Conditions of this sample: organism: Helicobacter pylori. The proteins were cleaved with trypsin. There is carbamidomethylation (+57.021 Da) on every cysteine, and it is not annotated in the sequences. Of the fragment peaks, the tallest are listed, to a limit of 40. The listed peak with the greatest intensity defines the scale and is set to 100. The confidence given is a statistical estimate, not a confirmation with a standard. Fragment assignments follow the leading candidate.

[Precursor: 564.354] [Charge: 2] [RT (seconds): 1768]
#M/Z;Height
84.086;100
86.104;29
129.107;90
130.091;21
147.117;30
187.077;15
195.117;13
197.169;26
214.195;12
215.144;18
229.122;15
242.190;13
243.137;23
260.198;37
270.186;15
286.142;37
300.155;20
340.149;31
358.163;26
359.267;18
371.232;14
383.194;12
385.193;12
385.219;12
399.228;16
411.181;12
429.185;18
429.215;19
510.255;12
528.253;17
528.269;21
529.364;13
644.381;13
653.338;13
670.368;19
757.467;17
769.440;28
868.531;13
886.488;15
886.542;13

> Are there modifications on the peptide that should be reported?
No, none to report.

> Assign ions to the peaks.
130.091 (y1-NH3+), 147.117 (y1+), 214.195 (a2+), 242.190 (b2+), 260.198 (y2+), 270.186 (int. AVV), 286.142 (int. DAV), 300.155 (int. IDA), 340.149 (int. EID-H2O), 358.163 (int. EID), 359.267 (y3+), 371.232 (b3+), 385.219 (b7++), 399.228 (int. IDAV), 529.364 (y5+), 644.381 (y6+), 653.338 (b6-NH3+), 670.368 (b6+), 757.467 (y7+), 769.440 (b7+), 868.531 (b8+), 886.542 (y8+)

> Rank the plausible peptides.
KIEIDAVVLK [0.99]

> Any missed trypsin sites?
Cleavage was missed after K1, for a total of 1.